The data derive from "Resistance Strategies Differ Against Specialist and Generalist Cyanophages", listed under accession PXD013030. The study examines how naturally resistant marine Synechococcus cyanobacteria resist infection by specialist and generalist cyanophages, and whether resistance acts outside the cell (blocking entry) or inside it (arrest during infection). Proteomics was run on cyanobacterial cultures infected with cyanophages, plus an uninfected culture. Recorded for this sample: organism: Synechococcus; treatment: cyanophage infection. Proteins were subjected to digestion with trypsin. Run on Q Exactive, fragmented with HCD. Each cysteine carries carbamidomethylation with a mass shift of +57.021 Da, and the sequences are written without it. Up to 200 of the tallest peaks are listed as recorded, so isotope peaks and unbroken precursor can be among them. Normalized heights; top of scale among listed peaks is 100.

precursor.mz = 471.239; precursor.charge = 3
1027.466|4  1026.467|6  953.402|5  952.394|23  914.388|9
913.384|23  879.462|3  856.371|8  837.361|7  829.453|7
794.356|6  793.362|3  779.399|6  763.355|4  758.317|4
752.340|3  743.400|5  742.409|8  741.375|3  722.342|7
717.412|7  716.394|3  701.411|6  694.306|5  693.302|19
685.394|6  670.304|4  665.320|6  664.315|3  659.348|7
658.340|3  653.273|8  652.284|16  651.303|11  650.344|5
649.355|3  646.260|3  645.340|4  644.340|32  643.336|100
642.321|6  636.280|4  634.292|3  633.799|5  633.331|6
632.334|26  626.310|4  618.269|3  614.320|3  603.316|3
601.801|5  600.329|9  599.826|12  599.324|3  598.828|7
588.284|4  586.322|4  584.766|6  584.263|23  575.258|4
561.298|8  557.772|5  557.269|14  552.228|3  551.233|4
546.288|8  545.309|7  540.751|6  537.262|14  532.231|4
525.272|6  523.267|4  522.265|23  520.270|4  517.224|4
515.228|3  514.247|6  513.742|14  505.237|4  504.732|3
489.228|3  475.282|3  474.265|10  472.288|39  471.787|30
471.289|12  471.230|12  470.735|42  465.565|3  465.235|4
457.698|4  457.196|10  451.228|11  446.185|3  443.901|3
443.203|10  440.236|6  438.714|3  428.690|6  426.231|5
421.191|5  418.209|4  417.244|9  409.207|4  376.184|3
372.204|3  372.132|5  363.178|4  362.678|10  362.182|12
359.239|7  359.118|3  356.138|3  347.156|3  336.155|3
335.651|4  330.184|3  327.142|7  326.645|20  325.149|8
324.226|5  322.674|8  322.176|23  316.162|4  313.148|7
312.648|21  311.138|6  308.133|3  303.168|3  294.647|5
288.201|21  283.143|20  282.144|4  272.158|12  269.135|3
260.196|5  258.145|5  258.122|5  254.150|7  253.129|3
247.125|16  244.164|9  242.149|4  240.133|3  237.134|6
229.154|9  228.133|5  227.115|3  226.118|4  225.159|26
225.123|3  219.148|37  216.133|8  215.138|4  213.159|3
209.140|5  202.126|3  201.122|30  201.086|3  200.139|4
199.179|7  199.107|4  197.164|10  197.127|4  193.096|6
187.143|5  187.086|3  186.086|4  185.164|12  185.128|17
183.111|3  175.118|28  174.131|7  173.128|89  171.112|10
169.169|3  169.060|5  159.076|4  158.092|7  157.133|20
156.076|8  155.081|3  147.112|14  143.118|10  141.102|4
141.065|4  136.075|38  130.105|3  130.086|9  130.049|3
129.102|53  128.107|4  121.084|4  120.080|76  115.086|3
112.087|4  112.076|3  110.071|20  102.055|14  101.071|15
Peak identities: a(1) at 101.071, immonium E at 102.055, immonium H at 110.071, immonium R-NH3 at 112.087, a(2) at 158.092, b(2)-NH3 at 169.060, y(1) at 175.118, b(2) at 186.086, int GLS-H2O at 240.133, int GLS at 258.145, b(3)-NH3 at 282.144, y(2) at 288.201, y(5) 2+ at 322.176, y(5) 2+ 13C at 322.674, b(6)-H2O 2+ at 326.645, b(6) 2+ at 335.651, b(6) 2+ 13C at 336.155, int SM(ox)H at 372.132, b(7)-H2O 2+ at 376.184, y(3) at 417.244, y(7) 2+ at 440.236, p-H2O 3+ at 465.235, p-H2O 3+ 13C at 465.565, b(9)-H2O 2+ at 489.228, y(8)-NH3 2+ at 505.237, b(5)-H2O at 515.228, y(9)-CH4SO 2+ at 525.272, y(4) at 546.288, y(9) 2+ at 557.269, y(9) 2+ 13C at 557.772, y(5)-NH3 at 626.310, y(11) 2+ at 642.321, y(5) at 643.336, y(5) 13C at 644.340, y(5) 13C2 at 645.340, b(6)-H2O at 652.284, b(6)-NH3 at 653.273, y(6) at 742.409, b(7)-NH3 at 752.340, y(7) at 879.462
Peptide: QGLSM(ox)HVPEELR - 0.99
Molecular formula: C59H98N18O20S
Monoisotopic mass: 1410.6925 Da
Intensity explained: 23%
Bonds covered: 10 of 11
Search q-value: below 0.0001
Order taken from the database: S4-M5